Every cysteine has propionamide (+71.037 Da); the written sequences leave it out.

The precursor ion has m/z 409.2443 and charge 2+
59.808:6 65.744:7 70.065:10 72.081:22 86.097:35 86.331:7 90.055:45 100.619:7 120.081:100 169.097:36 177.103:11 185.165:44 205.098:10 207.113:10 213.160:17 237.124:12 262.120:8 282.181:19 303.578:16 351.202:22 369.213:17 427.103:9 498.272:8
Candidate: VLPALSFA (prob. 0.90)
Modifications: none; Molecular formula: C40H64N8O10; Monoisotopic mass: 816.4745 Da; Backbone bonds with an ion: 3 of 7; Taxon: Bos taurus
Identified fragments:
59.808 6 none
65.744 7 none
70.065 10 imm P
72.081 22 imm V
86.097 35 imm L/I
86.331 7 none
90.055 45 y1
100.619 7 none
120.081 100 imm F
169.097 36 int PA
177.103 11 none
185.165 44 a2
205.098 10 none
207.113 10 none
213.160 17 b2
237.124 12 y2
262.120 8 none
282.181 19 int LPA
303.578 16 none
351.202 22 none
369.213 17 int PALS
427.103 9 none
498.272 8 none

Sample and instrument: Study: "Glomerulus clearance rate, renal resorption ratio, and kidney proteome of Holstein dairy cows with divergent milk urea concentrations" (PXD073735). The sample was obtained from Bos taurus. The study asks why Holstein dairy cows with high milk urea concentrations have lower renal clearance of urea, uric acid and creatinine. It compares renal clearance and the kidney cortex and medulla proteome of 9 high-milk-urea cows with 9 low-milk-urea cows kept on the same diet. Conditions of this sample: strain: German Holstein; material: kidney cortex and medulla; medium: total mixed ration, 15% crude protein. Proteins were proteolysed with trypsin. Data acquired on Q Exactive HF.